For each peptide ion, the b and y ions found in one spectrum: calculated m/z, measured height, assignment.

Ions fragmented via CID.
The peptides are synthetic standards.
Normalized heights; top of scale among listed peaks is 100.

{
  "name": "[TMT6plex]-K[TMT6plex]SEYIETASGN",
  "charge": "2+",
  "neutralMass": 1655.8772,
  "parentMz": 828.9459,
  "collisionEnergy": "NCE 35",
  "peaks": [[277.114, 2, "y3"], [348.151, 2, "y4"], [449.199, 3, "y5"], [540.329, 32, "b5++"], [578.242, 2, "y6"], [587.428, 8, "b1"], [604.850, 100, "b6++"], [655.374, 72, "b7++"], [674.460, 4, "b2"], [690.892, 88, "b8++"], [691.326, 40, "y7"], [734.408, 100, "b9++"], [762.919, 49, "b10++"], [803.503, 15, "b3"], [966.566, 16, "b4"], [1079.650, 27, "b5"], [1208.693, 26, "b6"], [1309.740, 8, "b7"], [1380.777, 5, "b8"]]
}

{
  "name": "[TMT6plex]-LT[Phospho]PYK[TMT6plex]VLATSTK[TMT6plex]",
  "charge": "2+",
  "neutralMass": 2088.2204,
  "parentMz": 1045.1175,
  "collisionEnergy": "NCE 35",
  "peaks": [[343.254, 4, "b1"], [376.276, 9, "y1"], [425.266, 4, "y6++"], [477.323, 5, "y2"], [524.268, 8, "b2"], [564.355, 7, "y3"], [653.429, 2, "y8++"], [665.403, 10, "y4"], [734.961, 2, "y9++"], [736.440, 13, "y5"], [763.443, 1, "b9++"], [783.487, 41, "y10++"], [784.384, 29, "b4"], [806.959, 3, "b10++"], [849.524, 14, "y6"], [857.483, 22, "b11++"], [873.994, 1, "y11++"], [948.593, 16, "y7"], [1141.642, 7, "b5"], [1240.711, 5, "b6"], [1305.851, 7, "y8"], [1353.795, 4, "b7"], [1424.832, 3, "b8"], [1468.914, 1, "y9"], [1565.967, 100, "y10"], [1713.959, 2, "b11"]]
}

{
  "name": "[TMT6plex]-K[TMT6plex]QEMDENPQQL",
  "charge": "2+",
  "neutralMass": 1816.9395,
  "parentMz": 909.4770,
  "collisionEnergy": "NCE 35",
  "peaks": [[485.272, 27, "y4"], [545.802, 35, "b5++"], [587.428, 8, "b1"], [599.315, 4, "y5"], [610.323, 18, "b6++"], [667.345, 45, "b7++"], [715.871, 30, "b8++"], [728.357, 1, "y6"], [779.900, 100, "b9++"], [843.930, 63, "b10++"], [844.529, 83, "b3"], [974.425, 2, "y8"], [975.570, 10, "b4"], [1090.597, 51, "b5"], [1219.639, 24, "b6"], [1333.682, 86, "b7"], [1558.794, 8, "b9"]]
}

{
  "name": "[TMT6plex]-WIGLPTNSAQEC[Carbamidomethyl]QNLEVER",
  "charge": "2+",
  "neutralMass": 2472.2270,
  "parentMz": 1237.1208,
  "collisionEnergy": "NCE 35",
  "peaks": [[403.230, 2, "y3"], [416.250, 15, "b1"], [529.334, 11, "b2"], [586.355, 32, "b3"], [645.357, 4, "y5"], [688.317, 1, "y11++"], [699.439, 52, "b4"], [759.400, 5, "y6"], [796.492, 2, "b5"], [887.458, 2, "y7"], [897.540, 4, "b6"], [972.958, 3, "y17++"], [1011.582, 4, "b7"], [1029.500, 10, "y18++"], [1047.489, 14, "y8"], [1098.615, 10, "b8"], [1169.652, 2, "b9"], [1176.531, 10, "y9"], [1297.710, 6, "b10"], [1304.590, 8, "y10"], [1375.627, 10, "y11"], [1426.753, 13, "b11"], [1462.659, 12, "y12"], [1576.702, 6, "y13"], [1677.750, 1, "y14"], [1714.842, 3, "b13"], [1774.802, 100, "y15"], [1828.885, 1, "b14"], [1887.886, 1, "y16"], [1941.969, 1, "b15"], [1944.908, 39, "y17"]]
}

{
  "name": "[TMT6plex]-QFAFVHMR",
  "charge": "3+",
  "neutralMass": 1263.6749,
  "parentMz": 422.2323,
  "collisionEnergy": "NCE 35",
  "peaks": [[120.081, 6, "immonium F"], [175.119, 7, "y1"], [222.113, 28, "y3++"], [271.647, 22, "y4++"], [306.159, 28, "y2"], [345.181, 26, "y5++"], [358.229, 14, "b1"], [380.700, 5, "y6++"], [443.218, 100, "y3"], [454.234, 1, "y7++"], [480.269, 12, "b6++"], [505.297, 39, "b2"], [542.287, 50, "y4"], [545.789, 2, "b7++"], [576.334, 68, "b3"], [689.355, 34, "y5"], [723.403, 55, "b4"], [760.392, 2, "y6"], [822.471, 15, "b5"]]
}

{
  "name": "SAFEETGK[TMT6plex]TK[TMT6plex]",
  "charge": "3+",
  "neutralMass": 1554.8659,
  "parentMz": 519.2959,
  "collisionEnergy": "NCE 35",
  "peaks": [[159.076, 1, "b2"], [306.145, 6, "b3"], [376.276, 19, "y1"], [417.794, 13, "y3++"], [435.187, 9, "b4"], [446.305, 100, "y4++"], [477.323, 52, "y2"], [496.829, 65, "y5++"], [540.282, 61, "b8++"], [561.350, 49, "y6++"], [564.230, 9, "b5"], [590.806, 23, "b9++"], [625.871, 26, "y7++"], [665.278, 14, "b6"], [699.406, 26, "y8++"], [722.299, 17, "b7"]]
}

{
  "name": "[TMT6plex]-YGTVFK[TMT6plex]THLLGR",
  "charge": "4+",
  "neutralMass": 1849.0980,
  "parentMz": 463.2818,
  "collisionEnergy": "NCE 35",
  "peaks": [[175.119, 4, "y1"], [229.658, 13, "y4++"], [232.140, 6, "y2"], [298.187, 17, "y5++"], [345.224, 49, "y3"], [348.711, 6, "y6++"], [351.896, 4, "y7+++"], [393.234, 1, "b1"], [400.919, 18, "y8+++"], [433.941, 23, "y9+++"], [450.255, 17, "b2"], [458.309, 68, "y4"], [486.631, 4, "y11+++"], [502.634, 25, "b9+++"], [527.340, 22, "y7++"], [540.329, 3, "b10+++"], [551.303, 20, "b3"], [559.336, 8, "b11+++"], [577.852, 63, "b6++"], [595.367, 20, "y5"], [600.874, 27, "y8++"], [628.376, 100, "b7++"], [650.371, 28, "b4"], [696.415, 18, "y6"], [729.443, 3, "y11++"], [797.440, 3, "b5"]]
}

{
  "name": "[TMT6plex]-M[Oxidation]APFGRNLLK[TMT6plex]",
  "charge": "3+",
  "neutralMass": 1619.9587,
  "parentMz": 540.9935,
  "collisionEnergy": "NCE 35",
  "peaks": [[358.747, 5, "y4++"], [376.276, 88, "y1"], [377.206, 29, "b1"], [436.798, 7, "y5++"], [448.243, 26, "b2"], [453.247, 62, "b6++"], [465.308, 10, "y6++"], [489.360, 83, "y2"], [510.268, 3, "b7++"], [566.810, 12, "b8++"], [587.369, 69, "y8++"], [602.444, 33, "y3"], [623.352, 100, "b9++"], [692.364, 26, "b4"], [716.487, 69, "y4"], [749.385, 5, "b5"]]
}

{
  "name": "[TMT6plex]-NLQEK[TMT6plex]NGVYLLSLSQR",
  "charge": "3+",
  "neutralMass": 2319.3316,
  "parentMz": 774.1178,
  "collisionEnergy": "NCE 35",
  "peaks": [[303.178, 2, "y2"], [344.213, 17, "b1"], [390.210, 6, "y3"], [457.297, 11, "b2"], [503.294, 6, "y4"], [536.332, 17, "b5++"], [585.356, 20, "b3"], [590.326, 23, "y5"], [593.353, 33, "b6++"], [621.864, 58, "b7++"], [671.398, 89, "b8++"], [703.410, 26, "y6"], [714.398, 26, "b4"], [752.930, 100, "b9++"], [803.978, 47, "y12++"], [809.472, 68, "b10++"], [816.494, 20, "y7"], [866.014, 50, "b11++"], [868.499, 20, "y13++"], [909.530, 29, "b12++"], [932.528, 21, "y14++"], [966.072, 3, "b13++"], [979.557, 45, "y8"], [989.070, 32, "y15++"], [1009.588, 9, "b14++"], [1073.617, 45, "b15++"], [1078.625, 6, "y9"], [1135.647, 12, "y10"], [1185.699, 3, "b6"], [1249.690, 9, "y11"]]
}

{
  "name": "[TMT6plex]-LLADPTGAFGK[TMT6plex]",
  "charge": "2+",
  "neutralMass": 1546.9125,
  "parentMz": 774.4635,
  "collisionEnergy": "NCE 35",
  "peaks": [[343.254, 9, "b1"], [376.276, 3, "y1"], [433.297, 4, "y2"], [456.338, 10, "b2"], [527.375, 8, "b3"], [580.366, 5, "y3"], [642.402, 90, "b4"], [651.403, 2, "y4"], [708.424, 5, "y5"], [809.472, 2, "y6"], [840.503, 1, "b6"], [897.524, 1, "b7"], [906.525, 100, "y7"], [968.561, 4, "b8"], [1021.552, 10, "y8"], [1092.589, 9, "y9"], [1115.630, 2, "b9"], [1205.673, 8, "y10"]]
}

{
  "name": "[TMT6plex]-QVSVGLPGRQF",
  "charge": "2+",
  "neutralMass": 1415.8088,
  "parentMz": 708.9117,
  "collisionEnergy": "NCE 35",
  "peaks": [[294.145, 7, "y2"], [302.664, 2, "y5++"], [358.229, 48, "b1"], [359.206, 6, "y6++"], [450.246, 2, "y3"], [457.297, 30, "b2"], [480.767, 1, "y9++"], [507.267, 3, "y4"], [530.301, 2, "y10++"], [544.329, 50, "b3"], [562.343, 76, "b9++"], [604.320, 63, "y5"], [626.372, 66, "b10++"], [643.398, 24, "b4"], [717.404, 5, "y6"], [774.426, 49, "y7"], [813.503, 100, "b6"], [873.494, 16, "y8"], [910.556, 2, "b7"], [960.526, 62, "y9"], [967.577, 5, "b8"], [1059.595, 50, "y10"], [1123.678, 1, "b9"]]
}

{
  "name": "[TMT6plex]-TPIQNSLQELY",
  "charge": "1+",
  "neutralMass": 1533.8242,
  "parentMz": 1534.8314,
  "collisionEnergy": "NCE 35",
  "peaks": [[541.355, 4, "b3"], [669.413, 9, "b4"], [783.456, 11, "b5"], [870.488, 15, "b6"], [983.572, 21, "b7"], [994.484, 1, "y8"], [1111.631, 33, "b8"], [1204.621, 13, "y10"], [1240.673, 85, "b9"], [1353.758, 100, "b10"]]
}